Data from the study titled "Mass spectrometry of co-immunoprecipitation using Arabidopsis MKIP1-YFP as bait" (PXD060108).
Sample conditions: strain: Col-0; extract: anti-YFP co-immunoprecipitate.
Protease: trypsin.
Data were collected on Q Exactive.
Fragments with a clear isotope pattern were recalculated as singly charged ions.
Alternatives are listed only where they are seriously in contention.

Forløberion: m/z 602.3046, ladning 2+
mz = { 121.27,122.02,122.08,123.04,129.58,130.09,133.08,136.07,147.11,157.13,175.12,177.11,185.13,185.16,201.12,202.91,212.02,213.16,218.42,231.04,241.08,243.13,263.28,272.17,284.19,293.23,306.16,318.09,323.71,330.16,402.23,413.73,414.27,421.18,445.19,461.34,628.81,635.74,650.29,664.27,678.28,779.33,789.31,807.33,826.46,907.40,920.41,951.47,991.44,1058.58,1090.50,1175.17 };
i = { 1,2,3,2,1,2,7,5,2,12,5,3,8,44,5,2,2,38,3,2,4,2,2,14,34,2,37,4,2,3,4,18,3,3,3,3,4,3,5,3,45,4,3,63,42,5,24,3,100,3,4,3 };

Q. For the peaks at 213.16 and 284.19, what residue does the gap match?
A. Spacing 71.03 -> alanine (A), residue mass 71.04.

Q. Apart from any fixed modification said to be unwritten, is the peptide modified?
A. No, there is none to report.

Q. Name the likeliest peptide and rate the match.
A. IVAIEGAEDMR
ID confidence: 99%

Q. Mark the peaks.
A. 157.13 is internal AI-CO; 175.12 is y1; 185.13 is internal AI; 185.16 is a2; 213.16 is b2; 243.13 is internal IE; 284.19 is b3; 306.16 is y2; 421.18 is y3; 678.28 is y6; 789.31 is y7-H2O; 807.33 is y7; 920.41 is y8; 991.44 is y9; 1090.50 is y10

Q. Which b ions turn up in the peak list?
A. b2 and b3.